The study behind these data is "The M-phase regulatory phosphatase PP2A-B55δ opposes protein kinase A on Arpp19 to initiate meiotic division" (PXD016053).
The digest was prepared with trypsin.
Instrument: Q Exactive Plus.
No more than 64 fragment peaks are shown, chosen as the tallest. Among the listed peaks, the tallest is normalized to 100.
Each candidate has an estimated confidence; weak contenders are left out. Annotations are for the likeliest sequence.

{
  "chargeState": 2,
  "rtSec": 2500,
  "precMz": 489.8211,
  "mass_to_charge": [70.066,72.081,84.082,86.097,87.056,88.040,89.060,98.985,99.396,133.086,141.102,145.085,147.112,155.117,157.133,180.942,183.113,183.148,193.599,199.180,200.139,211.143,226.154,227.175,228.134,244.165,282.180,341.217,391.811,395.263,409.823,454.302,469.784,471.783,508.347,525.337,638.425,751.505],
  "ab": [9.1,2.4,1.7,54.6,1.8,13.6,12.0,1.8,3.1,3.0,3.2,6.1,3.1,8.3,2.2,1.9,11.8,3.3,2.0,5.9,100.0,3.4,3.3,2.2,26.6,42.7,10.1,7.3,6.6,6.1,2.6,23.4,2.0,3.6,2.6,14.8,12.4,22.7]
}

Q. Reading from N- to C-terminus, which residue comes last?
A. Residue: lysine (K).

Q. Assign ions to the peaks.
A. a2 200.139; imm L/I 86.097; y2 244.165; b2 228.134; b4 454.302; y7 751.505; b5 525.337; y6 638.425; internal-IAP 282.180; imm P 70.066; b3 341.217; internal-IIAP 395.263; internal-II-CO 199.180; internal-PL 211.143; internal-PL-CO 183.148; y2-H2O 226.154; y1 147.112; internal-II 227.175; a1 87.056; imm K-NH3 84.082

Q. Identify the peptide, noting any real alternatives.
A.
1. NIIIAPLPK - 85%